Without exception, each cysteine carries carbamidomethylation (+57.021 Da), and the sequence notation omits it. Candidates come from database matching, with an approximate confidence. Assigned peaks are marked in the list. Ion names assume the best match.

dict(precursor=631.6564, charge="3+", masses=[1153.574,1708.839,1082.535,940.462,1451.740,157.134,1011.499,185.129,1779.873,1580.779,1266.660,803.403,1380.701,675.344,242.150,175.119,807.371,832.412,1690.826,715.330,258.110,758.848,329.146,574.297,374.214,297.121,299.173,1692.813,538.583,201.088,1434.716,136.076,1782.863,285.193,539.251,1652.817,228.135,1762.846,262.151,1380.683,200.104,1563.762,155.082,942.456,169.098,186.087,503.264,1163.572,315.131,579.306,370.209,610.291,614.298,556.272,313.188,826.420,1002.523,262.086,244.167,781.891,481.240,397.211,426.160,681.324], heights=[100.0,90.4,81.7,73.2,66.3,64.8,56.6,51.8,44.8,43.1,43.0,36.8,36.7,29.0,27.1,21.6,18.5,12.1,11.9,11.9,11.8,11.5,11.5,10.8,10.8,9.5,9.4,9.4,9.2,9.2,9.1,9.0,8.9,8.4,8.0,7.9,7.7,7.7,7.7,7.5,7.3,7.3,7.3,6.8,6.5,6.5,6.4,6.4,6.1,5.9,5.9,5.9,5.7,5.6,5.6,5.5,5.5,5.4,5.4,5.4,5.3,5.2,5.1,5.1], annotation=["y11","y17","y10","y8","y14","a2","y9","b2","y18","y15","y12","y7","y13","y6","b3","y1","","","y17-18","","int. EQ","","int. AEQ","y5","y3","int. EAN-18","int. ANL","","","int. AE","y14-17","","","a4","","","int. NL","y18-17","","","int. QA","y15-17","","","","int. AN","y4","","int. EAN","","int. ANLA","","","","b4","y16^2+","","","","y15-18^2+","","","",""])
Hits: {"LAGAEANLAAAHQTAEQAR": "almost certain, 99%"}
Modifications: none | Calculated monoisotopic mass: 1891.9500 Da | Precursor error: -1.4 ppm | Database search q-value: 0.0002 | Organism: Sordaria macrospora | Neutral mass: 1891.947 Da

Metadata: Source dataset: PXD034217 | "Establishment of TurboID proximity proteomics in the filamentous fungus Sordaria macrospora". Sample: Sordaria macrospora. Conditions of this sample: material: mycelium; medium: Sordaria Westergaard's medium with 50 nM biotin and 40 mg/L arginine; time: 4 days growth; treatment: biotin boost 10 µM, 30 min; extract: biotin affinity purification (Strep-Tactin). The protein sample was treated with trypsin for digestion. Instrument of acquisition: Q Exactive HF. The peak lists were processed by MaxQuant, which moves fragments of known charge to their 1+ m/z.